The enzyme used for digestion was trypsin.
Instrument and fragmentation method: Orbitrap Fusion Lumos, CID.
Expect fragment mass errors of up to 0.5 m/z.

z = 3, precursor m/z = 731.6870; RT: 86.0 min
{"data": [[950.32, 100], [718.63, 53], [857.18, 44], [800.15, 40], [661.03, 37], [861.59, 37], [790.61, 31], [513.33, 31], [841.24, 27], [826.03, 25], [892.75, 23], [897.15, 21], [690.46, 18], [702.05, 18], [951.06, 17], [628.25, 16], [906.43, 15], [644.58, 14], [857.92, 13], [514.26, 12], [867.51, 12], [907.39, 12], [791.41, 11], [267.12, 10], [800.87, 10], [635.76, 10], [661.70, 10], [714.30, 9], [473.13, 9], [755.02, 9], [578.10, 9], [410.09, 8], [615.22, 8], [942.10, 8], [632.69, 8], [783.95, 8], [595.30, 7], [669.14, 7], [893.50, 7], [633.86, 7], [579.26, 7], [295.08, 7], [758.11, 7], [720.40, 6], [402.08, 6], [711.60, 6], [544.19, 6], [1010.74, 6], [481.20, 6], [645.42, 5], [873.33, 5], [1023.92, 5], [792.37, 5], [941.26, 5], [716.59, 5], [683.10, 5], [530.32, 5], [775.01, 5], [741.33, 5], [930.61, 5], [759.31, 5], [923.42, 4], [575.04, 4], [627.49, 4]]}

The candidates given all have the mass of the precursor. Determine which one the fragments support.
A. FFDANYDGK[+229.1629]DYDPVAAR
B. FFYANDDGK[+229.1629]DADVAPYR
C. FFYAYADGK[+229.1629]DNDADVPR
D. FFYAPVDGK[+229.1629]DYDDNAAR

A (FFDANYDGK[+229.1629]DYDPVAAR). b and y ions matched to peaks: 22 for A, 14 for B, 3 for C and 7 for D.

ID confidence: firm
Fragment matches:
a2	267.12
b2	295.08
b3	410.09
b4	481.20
y5	513.33
y5 iso1	514.26
b5	595.30
y6	628.25
b9-NH3²⁺ or b9-H2O²⁺	635.76
b9²⁺	644.58
y10²⁺	661.03
b10²⁺	702.05
y11²⁺	718.63
b6-NH3	741.33
y12²⁺	800.15
b12²⁺	841.24
y13²⁺	857.18
b7	873.33
y14²⁺	892.75
y8	906.43
y15²⁺	950.32